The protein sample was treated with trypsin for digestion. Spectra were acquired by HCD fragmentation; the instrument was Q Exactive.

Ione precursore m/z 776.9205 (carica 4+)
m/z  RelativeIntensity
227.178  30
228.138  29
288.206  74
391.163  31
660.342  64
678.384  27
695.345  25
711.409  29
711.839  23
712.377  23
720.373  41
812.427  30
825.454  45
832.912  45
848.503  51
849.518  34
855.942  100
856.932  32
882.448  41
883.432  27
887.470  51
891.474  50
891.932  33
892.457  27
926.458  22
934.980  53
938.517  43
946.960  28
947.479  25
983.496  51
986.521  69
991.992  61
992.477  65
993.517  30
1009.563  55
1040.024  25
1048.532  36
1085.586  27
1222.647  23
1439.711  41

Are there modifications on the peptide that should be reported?
Yes. Modification(s): carbamidomethylation on C18.

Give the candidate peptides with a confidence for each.
1. IIQENLNLALNSASAIGC[+57.0215]HVVNIGAEDLR, 99%

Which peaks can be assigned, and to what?
ion	m/z
b2	227.178
internal NL	228.138
y2	288.206
y6	660.342
b6	711.409
y13-NH3(2+)	711.839
y13(2+)	720.373
y15(2+)	812.427
b7	825.454
y16(2+)	855.942
y17-H2O(2+)	882.448
y8	887.470
y17(2+)	891.474
y18-NH3(2+)	926.458
y18(2+)	934.980
b8	938.517
y19-NH3(2+)	983.496
y9	986.521
y19(2+)	991.992
b9	1009.563
y20-NH3(2+)	1040.024
y20(2+)	1048.532
y10	1085.586
y11	1222.647
y13	1439.711

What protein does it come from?
Plastin-3 (PLS3, P13797), residues 192 to 220.

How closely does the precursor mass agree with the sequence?
The error is +14.3 ppm relative to the theoretical m/z of 776.9094.

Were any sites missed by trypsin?
Count: 0.